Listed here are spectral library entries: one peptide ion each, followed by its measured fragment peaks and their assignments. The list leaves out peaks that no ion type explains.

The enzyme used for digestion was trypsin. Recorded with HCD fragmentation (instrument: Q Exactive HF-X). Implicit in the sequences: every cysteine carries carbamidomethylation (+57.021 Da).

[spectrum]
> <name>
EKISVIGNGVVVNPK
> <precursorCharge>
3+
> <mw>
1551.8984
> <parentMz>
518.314
M/Z & Intensity & Annotation \\
102.057 & 12 & a(1) \\
129.104 & 63 & y(1)-H2O \\
130.088 & 9 & y(1)-NH3 \\
147.115 & 25 & y(1) \\
226.157 & 7 & y(2)-H2O \\
229.097 & 7 & internal-GNG \\
240.138 & 27 & b(2)-H2O \\
244.169 & 59 & y(2) \\
258.149 & 10 & b(2) \\
278.680 & 5 & y(5)++ \\
282.186 & 7 & internal-ISV-H2O \\
300.196 & 5 & internal-ISV \\
313.192 & 9 & internal-VVN \\
341.186 & 9 & y(3)-NH3 \\
353.225 & 12 & b(3)-H2O \\
358.213 & 32 & y(3) \\
440.257 & 7 & b(4)-H2O \\
457.284 & 38 & y(4) \\
539.329 & 15 & b(5)-H2O \\
556.353 & 100 & y(5) \\
652.415 & 8 & b(6)-H2O \\
655.425 & 10 & y(6) \\
712.446 & 12 & y(7) \\
866.487 & 10 & y(9)-NH3 \\
883.520 & 9 & y(9) \\
898.514 & 7 & b(9) \\
Conf.: 99%